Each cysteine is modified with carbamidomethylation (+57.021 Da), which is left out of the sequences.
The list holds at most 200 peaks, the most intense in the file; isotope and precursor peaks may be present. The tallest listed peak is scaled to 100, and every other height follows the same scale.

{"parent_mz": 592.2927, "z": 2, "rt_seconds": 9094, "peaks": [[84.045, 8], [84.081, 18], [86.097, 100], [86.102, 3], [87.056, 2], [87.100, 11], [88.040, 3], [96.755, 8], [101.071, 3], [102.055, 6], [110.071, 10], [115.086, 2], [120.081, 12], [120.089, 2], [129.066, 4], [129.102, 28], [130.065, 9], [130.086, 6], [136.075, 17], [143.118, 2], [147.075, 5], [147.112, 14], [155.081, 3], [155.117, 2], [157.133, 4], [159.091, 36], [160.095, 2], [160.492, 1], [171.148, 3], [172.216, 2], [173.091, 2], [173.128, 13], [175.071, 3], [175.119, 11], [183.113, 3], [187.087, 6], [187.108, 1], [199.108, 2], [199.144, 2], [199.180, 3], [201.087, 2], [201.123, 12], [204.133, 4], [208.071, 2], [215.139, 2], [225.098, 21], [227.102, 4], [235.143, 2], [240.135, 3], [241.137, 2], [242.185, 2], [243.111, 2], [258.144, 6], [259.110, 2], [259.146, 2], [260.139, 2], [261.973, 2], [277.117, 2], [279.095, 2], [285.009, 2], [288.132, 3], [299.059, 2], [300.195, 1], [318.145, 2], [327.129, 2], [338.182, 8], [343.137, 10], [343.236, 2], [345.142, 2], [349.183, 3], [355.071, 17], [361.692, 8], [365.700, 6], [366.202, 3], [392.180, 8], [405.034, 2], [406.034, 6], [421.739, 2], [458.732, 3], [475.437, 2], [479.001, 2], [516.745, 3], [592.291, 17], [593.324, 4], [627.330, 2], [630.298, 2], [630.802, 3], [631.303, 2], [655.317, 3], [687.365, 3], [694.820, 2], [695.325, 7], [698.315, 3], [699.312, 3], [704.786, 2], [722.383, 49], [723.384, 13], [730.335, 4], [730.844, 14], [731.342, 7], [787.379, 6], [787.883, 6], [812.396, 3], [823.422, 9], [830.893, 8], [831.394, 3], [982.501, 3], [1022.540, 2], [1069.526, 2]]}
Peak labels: 175.119 -> y(1), 349.183 -> y(3), 722.383 -> y(6), 361.692 -> y(6)++, 175.071 -> b(2), 343.137 -> b(3)-H2O, 147.075 -> a(2), 592.291 -> prec++, 86.097 -> immonium L/I, 136.075 -> immonium Y, 159.091 -> immonium W, 87.100 -> immonium L/I 13C, 160.095 -> immonium W 13C, 723.384 -> y(6) 13C
Best candidate: SSWTPYLSSR
ID confidence: 85%
Runners-up: another sequence or form, probability 15%
Modifications: none
Chemical formula: C53H78N14O17
Theoretical neutral mass: 1182.5669 Da
Precursor error: +3.3 ppm
Intensity explained: 39%
Bond coverage: 4 of 9
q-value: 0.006
Measured neutral mass: 1182.571 Da

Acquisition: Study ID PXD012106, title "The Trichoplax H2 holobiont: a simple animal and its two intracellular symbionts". Taxon: Trichoplax sp. H2. Sample conditions: material: whole animals. Digestion of the proteins employed trypsin. Fragmentation: HCD; instrument: Q Exactive.